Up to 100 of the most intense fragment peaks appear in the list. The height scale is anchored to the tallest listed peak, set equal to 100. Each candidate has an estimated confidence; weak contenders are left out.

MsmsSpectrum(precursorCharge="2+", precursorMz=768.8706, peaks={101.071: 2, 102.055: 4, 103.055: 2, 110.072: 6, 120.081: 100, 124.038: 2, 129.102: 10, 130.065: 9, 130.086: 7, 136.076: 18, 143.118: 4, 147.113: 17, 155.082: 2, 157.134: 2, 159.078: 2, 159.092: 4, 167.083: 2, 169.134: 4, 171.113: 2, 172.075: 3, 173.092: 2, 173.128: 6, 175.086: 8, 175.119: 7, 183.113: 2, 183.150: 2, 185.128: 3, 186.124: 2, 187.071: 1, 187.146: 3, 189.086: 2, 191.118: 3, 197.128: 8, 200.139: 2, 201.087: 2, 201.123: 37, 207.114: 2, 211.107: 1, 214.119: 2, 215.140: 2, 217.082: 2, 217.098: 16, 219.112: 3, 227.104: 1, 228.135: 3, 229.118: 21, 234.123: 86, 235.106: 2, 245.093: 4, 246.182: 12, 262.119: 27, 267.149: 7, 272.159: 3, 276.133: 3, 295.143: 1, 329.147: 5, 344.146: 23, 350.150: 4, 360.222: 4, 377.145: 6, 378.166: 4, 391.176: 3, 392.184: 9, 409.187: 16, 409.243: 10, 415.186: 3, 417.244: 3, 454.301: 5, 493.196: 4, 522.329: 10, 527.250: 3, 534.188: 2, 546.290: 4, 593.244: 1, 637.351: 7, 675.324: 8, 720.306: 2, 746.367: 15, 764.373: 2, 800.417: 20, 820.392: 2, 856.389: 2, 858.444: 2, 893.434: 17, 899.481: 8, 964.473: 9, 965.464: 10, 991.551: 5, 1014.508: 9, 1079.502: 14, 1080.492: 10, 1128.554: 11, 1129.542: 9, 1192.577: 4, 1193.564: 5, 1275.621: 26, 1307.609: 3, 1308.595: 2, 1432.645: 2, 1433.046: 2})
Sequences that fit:
* NFFNDVYDLYVK (99%)
Modified residues: none
Chemical formula: C74H101N15O21
Theoretical neutral mass: 1535.7296 Da
Mass error: -1.9 ppm
Share of listed intensity explained: 61%
Bond coverage: 10 of 11
Taxon: Danio rerio
Neutral mass: 1535.727 Da
Order not fixed by the main ion series: N1-F2
Fragment ions:
147.113  y1 +K
246.182  y2 +V
409.243  y3 +Y
522.329  y4 +L
637.351  y5 +D
800.417  y6 +Y
899.481  y7 +V
1014.508  y8 +D
1128.554  y9 +N
1275.621  y10 +F
262.119  b2 +NF
409.187  b3 +F
129.102  y1-H2O
130.086  y1-NH3
245.093  b2-NH3
391.176  b3-H2O
720.306  b6-NH3
234.123  a2
201.123  internal-DL-CO
229.118  internal-DL
267.149  internal-FF-CO
295.143  internal-FF
329.147  internal-NDV
377.145  internal-FND
378.166  internal-DVY
392.184  internal-YDL
120.081  Imm-F
136.076  Imm-Y

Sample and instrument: The sample was taken from Danio rerio. Sample conditions: material: larval heads. Cleaved with trypsin. Measured on Q Exactive. Charge deconvolution was applied to those fragments whose charge was readable.